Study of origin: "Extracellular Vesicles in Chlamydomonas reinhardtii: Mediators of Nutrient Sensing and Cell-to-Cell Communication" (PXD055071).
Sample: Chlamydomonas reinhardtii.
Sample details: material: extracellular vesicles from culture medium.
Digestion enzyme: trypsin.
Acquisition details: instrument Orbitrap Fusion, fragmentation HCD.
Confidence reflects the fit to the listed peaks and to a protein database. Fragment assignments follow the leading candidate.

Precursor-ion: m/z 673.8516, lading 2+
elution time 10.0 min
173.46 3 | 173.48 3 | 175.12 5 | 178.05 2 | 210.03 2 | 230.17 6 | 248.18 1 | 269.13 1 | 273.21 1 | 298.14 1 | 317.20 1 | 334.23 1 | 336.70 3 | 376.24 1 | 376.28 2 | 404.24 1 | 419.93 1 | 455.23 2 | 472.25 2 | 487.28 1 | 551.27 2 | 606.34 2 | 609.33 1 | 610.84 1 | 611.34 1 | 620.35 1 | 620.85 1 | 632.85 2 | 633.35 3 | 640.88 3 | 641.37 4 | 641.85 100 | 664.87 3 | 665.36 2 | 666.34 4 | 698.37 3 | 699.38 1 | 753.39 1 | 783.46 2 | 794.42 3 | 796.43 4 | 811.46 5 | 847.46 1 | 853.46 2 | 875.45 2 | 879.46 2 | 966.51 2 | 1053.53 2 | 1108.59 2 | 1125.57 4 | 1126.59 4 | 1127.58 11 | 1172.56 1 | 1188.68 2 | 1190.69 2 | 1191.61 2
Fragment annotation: {"175.12": "y1", "472.25": "y4", "699.38": "y6", "796.43": "y7", "317.20": "b1", "404.24": "b2", "551.27": "b3", "875.45": "b6", "1172.56": "b9", "455.23": "y4-NH3", "879.46": "y8-CH4SO", "966.51": "y9-CH4SO", "698.37": "b5-CH4SO", "811.46": "b6-CH4SO", "1108.59": "b9-CH4SO", "376.24": "a2", "847.46": "a6", "641.85": "p-CH4SO++", "230.17": "whole tag"}
Likeliest peptide: [TMT6plex]-SSM[Oxidation]PNLPAER
How sure: 0.90
PTMs: a TMT 6/10/11-plex tag on the N-terminus and oxidation on M3
Calculated mass: 1345.6863 Da
Intensity explained: 62%
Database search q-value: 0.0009
Taxon: Chlamydomonas reinhardtii
Measured neutral mass: 1345.689 Da